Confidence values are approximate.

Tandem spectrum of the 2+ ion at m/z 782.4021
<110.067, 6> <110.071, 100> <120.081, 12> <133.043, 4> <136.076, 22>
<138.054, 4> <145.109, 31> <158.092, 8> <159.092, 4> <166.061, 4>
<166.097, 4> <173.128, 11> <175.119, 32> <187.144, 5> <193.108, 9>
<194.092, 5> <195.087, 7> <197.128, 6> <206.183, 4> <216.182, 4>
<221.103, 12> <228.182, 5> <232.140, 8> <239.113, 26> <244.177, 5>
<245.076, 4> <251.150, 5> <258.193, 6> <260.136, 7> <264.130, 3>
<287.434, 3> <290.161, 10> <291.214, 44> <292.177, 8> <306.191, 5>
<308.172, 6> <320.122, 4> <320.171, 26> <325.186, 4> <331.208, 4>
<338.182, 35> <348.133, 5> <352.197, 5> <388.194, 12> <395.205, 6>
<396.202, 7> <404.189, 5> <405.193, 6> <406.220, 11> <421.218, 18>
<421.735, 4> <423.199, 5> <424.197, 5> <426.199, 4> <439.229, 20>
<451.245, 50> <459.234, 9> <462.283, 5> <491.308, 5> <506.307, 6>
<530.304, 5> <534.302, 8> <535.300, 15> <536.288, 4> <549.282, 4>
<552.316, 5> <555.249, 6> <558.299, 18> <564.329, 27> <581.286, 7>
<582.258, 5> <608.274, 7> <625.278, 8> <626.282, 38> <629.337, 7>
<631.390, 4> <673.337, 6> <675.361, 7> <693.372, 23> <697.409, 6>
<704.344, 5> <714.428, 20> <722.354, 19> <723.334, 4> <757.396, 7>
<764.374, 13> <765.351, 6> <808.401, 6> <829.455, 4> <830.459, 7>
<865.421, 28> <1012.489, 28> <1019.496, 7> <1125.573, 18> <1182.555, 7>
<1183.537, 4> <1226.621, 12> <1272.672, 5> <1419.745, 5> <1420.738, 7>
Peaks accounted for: {"291.214": "y1", "451.245": "y2", "564.329": "y3", "693.372": "y4", "808.401": "y5", "865.421": "y6", "1012.489": "y7", "1125.573": "y8", "1226.621": "y9", "338.182": "b3", "439.229": "b4", "552.316": "b5", "675.361": "y4-H2O", "673.337": "y10-H2O²⁺", "320.171": "b3-H2O", "421.218": "b4-H2O", "534.302": "b5-H2O", "173.128": "a2", "221.103": "internal HT-H2O", "239.113": "internal HT", "245.076": "internal DE", "251.150": "internal LH", "320.122": "internal FGD", "352.197": "internal LHT", "110.071": "immonium H", "120.081": "immonium F", "133.043": "immonium C(cam)", "145.109": "tag ion"}
ID: SLHTLFGDELC(cam)K(itraq4)
Probability correct: 99%
Molecular formula: C66[13C]3H110N17[15N]O21S
Mass error: +0.8 ppm
Taxon: Bos taurus
Order not shown by the fragments: S1-H3

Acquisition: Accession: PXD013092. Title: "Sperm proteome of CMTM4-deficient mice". Taxon: Mus musculus. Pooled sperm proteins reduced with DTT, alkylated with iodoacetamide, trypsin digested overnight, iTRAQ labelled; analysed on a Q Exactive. Experimental condition: material: sperm; itraq mix: Cmtm4 knockout and wild type. Digest: trypsin. Mass spectrometer: Q Exactive.